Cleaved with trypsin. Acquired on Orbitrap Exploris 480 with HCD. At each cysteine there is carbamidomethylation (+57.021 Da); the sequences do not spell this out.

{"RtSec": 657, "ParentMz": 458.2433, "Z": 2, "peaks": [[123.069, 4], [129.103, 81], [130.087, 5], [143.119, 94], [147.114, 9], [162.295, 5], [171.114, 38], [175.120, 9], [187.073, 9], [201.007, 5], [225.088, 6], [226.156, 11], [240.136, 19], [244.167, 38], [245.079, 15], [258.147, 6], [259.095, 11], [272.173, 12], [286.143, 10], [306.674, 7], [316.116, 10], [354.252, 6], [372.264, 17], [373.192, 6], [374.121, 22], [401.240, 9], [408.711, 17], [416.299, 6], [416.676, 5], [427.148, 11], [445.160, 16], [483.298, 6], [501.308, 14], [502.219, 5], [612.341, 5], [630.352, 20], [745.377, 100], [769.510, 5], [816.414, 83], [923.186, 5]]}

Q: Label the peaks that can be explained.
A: y1 +K = 147.114 | y2 +P = 244.167 | y3 +K = 372.264 | y4 +E = 501.308 | y5 +E = 630.352 | y6 +D = 745.377 | y6 2+ = 373.192 | y7 +A = 816.414 | y7 2+ = 408.711 | b2 +VA = 171.114 | b3 +D = 286.143 | y1-H2O = 129.103 | y1-NH3 = 130.087 | y2-H2O = 226.156 | y3-H2O = 354.252 | y4-H2O = 483.298 | y5-H2O = 612.341 | y5-H2O 2+ = 306.674 | a2 = 143.119 | a3 = 258.147 | internal-AD = 187.073 | internal-DE = 245.079 | internal-EE = 259.095 | internal-ADE = 316.116 | internal-DEE = 374.121 | internal-ADEE = 445.160 | internal-DEEK = 502.219

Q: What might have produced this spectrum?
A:
1) VADEEKPK, 99%

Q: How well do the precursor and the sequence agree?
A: The calculated m/z is 458.2427, so the error is +1.2 ppm.

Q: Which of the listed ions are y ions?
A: y1, y2, y3, y4, y5, y6 and y7.

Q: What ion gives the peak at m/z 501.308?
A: m/z 501.308 is due to y4, that is, the last 4 residues (EKPK), charge 1+.